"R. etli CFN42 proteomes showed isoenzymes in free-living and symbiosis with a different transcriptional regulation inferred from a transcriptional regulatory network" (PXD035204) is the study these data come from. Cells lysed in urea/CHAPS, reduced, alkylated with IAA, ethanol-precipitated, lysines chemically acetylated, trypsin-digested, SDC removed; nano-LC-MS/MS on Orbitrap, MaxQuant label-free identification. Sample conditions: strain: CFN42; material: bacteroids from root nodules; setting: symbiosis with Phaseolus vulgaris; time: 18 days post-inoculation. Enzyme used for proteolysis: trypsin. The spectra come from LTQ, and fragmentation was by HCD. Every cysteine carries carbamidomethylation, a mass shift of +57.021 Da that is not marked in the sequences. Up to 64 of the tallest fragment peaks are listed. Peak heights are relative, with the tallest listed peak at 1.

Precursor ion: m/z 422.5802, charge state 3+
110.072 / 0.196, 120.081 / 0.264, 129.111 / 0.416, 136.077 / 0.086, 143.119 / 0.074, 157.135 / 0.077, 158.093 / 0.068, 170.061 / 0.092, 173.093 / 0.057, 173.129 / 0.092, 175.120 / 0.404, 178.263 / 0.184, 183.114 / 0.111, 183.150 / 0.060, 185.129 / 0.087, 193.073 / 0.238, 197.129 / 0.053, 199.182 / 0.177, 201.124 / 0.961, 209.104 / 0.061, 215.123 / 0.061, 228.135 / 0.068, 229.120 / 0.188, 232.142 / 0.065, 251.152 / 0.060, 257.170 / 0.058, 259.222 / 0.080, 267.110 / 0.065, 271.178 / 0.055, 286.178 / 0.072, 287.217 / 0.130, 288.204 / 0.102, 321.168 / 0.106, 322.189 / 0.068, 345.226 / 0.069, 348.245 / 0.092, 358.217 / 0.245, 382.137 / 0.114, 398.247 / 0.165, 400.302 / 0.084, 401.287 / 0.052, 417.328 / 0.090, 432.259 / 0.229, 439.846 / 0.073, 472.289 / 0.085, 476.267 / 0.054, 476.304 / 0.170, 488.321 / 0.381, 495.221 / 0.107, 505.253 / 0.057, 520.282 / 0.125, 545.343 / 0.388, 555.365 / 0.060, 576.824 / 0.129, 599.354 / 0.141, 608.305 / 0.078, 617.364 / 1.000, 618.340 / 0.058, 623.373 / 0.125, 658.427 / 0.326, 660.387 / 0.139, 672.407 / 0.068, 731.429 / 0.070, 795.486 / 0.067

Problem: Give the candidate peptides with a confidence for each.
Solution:
- ILDEHLLSIGR - 0.99

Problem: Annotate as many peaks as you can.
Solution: {"y1": 175.120, "y2": 232.142, "y3": 345.226, "y4": 432.259, "y5": 545.343, "y6": 658.427, "y7": 795.486, "y7++": 398.247, "y9++": 520.282, "y10++": 576.824, "b5": 608.305, "y1-NH3": 158.093, "a2": 199.182, "DEH internal": 382.137, "LDEH internal": 495.221, "H immonium": 110.072}

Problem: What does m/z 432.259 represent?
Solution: m/z 432.259 = y4; the last 4 residues (SIGR), charge 1+.

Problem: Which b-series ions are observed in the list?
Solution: b5.

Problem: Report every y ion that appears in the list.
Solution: y1, y2, y3, y4, y5, y6, y7, y9 and y10.